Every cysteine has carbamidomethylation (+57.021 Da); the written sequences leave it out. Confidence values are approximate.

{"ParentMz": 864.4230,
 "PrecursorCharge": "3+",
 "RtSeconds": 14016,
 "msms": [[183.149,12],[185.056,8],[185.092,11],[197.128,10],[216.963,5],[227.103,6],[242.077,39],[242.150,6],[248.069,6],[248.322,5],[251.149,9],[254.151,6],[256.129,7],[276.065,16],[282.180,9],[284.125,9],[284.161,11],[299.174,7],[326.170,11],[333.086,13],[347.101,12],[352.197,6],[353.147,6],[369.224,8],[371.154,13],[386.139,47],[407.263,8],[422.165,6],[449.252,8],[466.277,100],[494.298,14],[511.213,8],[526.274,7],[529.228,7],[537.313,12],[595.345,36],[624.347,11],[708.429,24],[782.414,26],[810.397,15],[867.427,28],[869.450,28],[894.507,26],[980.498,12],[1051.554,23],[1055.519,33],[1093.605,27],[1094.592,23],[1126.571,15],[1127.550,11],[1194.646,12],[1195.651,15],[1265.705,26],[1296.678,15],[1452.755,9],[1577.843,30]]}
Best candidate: [Carbamyl]-MDPVPGTDSAPLAGLAWSSASAPPPR
Probability: 90%
Chemical formula: C113H175N31O37S; Calculated mass: 2590.2486 Da; Matched intensity: 37%; Protein: Multivesicular body subunit 12A (MVB12A, Q96EY5); Measured neutral mass: 2590.247 Da
Assigned peaks:
- 369.224: y3+ +PPR
- 466.277: y4+ +P
- 537.313: y5+ +A
- 624.347: y6+ +S
- 782.414: y8+ +SA
- 869.450: y9+ +S
- 1055.519: y10+ +W
- 1126.571: y11+ +A
- 1296.678: y13+ +GL
- 1577.843: y16+ +PLA
- 352.197: y3-NH3+
- 449.252: y4-NH3+
- 242.150: LAG internal
- 254.151: VPG internal
- 256.129: PGT internal
- 282.180: APL internal
- 371.154: PGTD internal
- 529.228: PGTDSA internal

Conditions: Organism: Homo sapiens. Sample conditions: material: colon mucosa biopsy; clinical group: rheumatoid arthritis, gastrointestinal healthy; method: label-free LC-MS/MS, Q Exactive Plus, positive DDA. Digestion enzyme: trypsin. Fragmentation | HCD.